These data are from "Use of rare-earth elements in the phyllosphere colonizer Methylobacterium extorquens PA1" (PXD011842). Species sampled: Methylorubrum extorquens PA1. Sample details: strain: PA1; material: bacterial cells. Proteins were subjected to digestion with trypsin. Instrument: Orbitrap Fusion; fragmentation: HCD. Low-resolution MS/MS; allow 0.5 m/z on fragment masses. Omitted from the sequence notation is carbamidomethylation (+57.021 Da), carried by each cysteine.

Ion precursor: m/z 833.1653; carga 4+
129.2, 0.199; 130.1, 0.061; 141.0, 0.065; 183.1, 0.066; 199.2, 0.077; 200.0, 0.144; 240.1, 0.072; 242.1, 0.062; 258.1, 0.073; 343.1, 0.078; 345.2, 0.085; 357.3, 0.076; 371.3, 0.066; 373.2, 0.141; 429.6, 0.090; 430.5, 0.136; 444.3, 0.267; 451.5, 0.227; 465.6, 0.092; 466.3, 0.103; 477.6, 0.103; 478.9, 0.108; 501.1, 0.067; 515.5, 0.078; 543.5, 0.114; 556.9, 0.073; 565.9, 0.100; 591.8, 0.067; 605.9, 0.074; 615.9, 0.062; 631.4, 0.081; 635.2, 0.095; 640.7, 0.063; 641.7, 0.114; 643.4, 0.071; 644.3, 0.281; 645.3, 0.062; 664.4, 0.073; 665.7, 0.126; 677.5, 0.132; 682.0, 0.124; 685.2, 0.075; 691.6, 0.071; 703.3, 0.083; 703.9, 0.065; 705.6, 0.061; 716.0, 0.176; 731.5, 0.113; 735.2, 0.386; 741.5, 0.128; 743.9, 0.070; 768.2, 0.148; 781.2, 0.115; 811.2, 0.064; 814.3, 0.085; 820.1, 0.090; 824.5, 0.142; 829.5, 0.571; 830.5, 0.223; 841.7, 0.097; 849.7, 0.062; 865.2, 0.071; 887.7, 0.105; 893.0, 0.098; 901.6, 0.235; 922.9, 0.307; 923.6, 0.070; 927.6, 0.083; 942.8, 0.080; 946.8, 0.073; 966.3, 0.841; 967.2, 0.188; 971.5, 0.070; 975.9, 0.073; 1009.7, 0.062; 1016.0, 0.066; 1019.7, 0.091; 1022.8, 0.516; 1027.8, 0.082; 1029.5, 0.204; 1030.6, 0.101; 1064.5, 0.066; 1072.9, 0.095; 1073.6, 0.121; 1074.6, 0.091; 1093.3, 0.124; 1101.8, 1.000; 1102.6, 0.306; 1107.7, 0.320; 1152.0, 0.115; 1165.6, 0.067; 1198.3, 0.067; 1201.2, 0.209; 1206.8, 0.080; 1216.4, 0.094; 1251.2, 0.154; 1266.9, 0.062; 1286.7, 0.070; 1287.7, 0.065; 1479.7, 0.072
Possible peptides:
- KVASSEEVAQVGTISAN[+0.9840]GDKEIGEMIAHAMQK: very likely
Mods: deamidation on N17 | Formula: C139H233N39O51S2 | Share of listed intensity explained: 41% | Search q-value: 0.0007 | Precursor neutral mass: 3328.632 Da
Matched peaks: 258.1: y2-NH3+, 451.5: b9++, 465.6: y8++, 515.5: b10++, 591.8: y16+++, 644.3: b13++ or y18+++, 685.2: y6+, 716.0: y20+++, 731.5: b7+, 735.2: y21+++ or b15-H2O++, 901.6: b9+, 922.9: b19++ or y17++, 966.3: y18++, 1022.8: y19++, 1029.5: b10+, 1030.6: b10+ 13C, 1072.9: y20++, 1101.8: y21++, 1107.7: b22++, 1201.2: b24++, 1266.9: b25++, 1286.7: b13+, 1287.7: b13+ 13C